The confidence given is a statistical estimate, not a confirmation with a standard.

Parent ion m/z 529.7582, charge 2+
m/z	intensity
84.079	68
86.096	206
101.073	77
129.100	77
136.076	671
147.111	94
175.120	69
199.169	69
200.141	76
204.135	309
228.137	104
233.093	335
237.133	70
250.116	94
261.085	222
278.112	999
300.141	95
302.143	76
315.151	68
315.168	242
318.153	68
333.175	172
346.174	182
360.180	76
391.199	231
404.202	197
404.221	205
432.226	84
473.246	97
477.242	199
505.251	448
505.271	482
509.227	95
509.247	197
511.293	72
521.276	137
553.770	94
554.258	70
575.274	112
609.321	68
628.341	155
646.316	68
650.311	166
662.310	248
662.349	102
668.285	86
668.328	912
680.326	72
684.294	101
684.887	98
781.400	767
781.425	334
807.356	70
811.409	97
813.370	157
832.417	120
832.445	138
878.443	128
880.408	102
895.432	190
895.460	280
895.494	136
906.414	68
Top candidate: YNLYTAEGK (very strong, 99%)
Mods: none
Formula: C48H71N11O16
Monoisotopic mass: 1057.5080 Da
Mass error: -5.8 ppm
Matched intensity: 52%
Organism: Homo sapiens
Measured neutral mass: 1057.502 Da
Residues the ladder does not order: none
Marked peaks: imm(L/I) at 86.10, imm(Y) at 136.08, y1 at 147.11, y2 at 204.14, a2 at 250.12, b2-NH3 at 261.09, b2 at 278.11, y3-H2O at 315.17, y3 at 333.18, b3 at 391.20, y4 at 404.22, y5 at 505.27, b4 at 554.26, y6-H2O at 650.31, y6 at 668.33, y7 at 781.40, y8-NH3 at 878.44, y8 at 895.46

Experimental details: The sample under study is from Homo sapiens. Tryptic peptides from 4 µg cell lysate, injected onto 2 m monolithic silica C18 capillary column (100 µm i.d.), 8 h gradient at 500 nL/min, TripleTOF 5600. Digestion of the proteins employed trypsin. Acquired on TripleTOF 5600.